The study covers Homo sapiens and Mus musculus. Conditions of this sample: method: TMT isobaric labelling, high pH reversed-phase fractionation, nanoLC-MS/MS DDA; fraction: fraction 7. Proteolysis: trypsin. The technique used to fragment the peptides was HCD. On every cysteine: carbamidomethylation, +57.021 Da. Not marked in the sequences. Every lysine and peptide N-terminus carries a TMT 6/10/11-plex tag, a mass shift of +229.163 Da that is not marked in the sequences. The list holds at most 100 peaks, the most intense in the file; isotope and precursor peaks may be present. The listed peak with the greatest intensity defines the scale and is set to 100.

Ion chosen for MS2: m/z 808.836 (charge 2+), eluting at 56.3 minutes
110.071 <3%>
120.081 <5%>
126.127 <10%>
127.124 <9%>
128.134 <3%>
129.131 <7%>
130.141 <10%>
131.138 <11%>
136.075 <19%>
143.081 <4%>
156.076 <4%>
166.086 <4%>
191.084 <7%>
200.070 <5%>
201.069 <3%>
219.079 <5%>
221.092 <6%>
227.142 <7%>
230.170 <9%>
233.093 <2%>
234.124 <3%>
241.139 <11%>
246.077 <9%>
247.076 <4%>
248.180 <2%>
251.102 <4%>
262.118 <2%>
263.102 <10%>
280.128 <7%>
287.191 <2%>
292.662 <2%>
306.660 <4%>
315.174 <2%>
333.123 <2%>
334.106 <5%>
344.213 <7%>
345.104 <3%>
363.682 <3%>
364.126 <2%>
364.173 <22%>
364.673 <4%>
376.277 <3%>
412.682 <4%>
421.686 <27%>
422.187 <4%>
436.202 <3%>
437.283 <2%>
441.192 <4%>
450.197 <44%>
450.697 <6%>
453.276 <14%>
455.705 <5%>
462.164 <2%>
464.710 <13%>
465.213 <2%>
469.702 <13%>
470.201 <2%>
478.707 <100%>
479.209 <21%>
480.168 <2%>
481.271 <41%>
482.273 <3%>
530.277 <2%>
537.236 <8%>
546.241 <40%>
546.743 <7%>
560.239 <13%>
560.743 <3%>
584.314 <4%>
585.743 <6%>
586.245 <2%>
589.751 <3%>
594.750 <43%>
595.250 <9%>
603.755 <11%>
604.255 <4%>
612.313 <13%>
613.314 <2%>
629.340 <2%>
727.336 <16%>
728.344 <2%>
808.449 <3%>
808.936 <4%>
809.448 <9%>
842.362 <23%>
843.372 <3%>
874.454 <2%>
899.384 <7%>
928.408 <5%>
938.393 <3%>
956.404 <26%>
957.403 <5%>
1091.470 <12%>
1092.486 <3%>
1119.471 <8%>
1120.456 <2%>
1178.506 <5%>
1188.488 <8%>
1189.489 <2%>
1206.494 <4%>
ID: GGHMDDGGYSMNF - 0.99
Intensity explained: 76% | Measured neutral mass: 1615.657 Da | Cleavage: one end was not made by the enzyme | Order not shown by the fragments: none
Ion assignments:
immonium H 110.07
immonium F 120.08
reporter ion 126.13
reporter ion 127.12
reporter ion 128.13
reporter ion 129.13
reporter ion 130.14
reporter ion 131.14
immonium Y 136.08
y1 166.09
internal-SM-CO 191.08
internal-SM-H2O 201.07
internal-SM 219.08
internal-GY 221.09
intact tag 230.17
internal-YS-H2O 233.09
internal-MD 247.08
internal-YS 251.10
y2-H2O 262.12
y2-NH3 263.10
y2 280.13
b1 287.19
internal-SMN 333.12
b2 344.21
internal-DDGG 345.10
b6-H2O(2+) 412.68
b6(2+) 421.69
b6(2+)+i 422.19
b7-H2O(2+) 441.19
b7(2+) 450.20
b7(2+)+i 450.70
a3 453.28
b8-H2O(2+) 469.70
b8-H2O(2+)+i 470.20
b8(2+) 478.71
b8(2+)+i 479.21
b3 481.27
b3+i 482.27
b9(2+) 560.24
b9(2+)+i 560.74
a4 584.31
b10-H2O(2+) 594.75
b10-H2O(2+)+i 595.25
b10(2+) 603.76
b10(2+)+i 604.26
b4 612.31
b4+i 613.31
b5 727.34
b5+i 728.34
b6 842.36
b6+i 843.37
b7 899.38
a8 928.41
b8-H2O 938.39
b8 956.40
b8+i 957.40
a9 1091.47
b9 1119.47
a10 1178.51
b10-H2O 1188.49
b10-H2O+i 1189.49
b10 1206.49